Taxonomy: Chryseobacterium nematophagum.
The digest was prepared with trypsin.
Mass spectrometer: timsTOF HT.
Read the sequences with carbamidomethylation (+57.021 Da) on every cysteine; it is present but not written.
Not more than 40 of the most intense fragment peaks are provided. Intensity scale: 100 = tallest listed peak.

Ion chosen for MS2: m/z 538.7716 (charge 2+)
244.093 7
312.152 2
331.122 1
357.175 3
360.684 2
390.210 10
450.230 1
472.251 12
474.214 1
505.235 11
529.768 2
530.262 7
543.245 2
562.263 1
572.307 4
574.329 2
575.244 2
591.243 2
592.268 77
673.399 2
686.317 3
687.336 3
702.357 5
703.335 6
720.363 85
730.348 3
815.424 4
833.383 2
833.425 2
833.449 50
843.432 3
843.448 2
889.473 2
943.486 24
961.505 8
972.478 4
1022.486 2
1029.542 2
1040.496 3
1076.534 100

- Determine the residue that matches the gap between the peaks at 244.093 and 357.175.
  The difference is 113.082, which corresponds to leucine or isoleucine (L/I), residue mass 113.084.

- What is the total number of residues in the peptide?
  Peptide length = 9 residues.

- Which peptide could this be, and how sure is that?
  1. DQLKSDQSR, probability 99%

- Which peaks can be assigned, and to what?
  244.09 b2, 331.12 int SDQ, 357.18 b3, 360.68 y6(2+), 390.21 y3, 472.25 y8-H2O(2+), 505.24 y4, 529.77 precursor-H2O(2+), 530.26 precursor-NH3(2+), 572.31 b5, 575.24 y5-NH3, 592.27 y5, 687.34 b6, 702.36 y6-H2O, 703.34 y6-NH3, 720.36 y6, 815.42 y7-H2O, 833.45 y7, 943.49 y8-H2O, 961.51 y8, 1076.53 precursor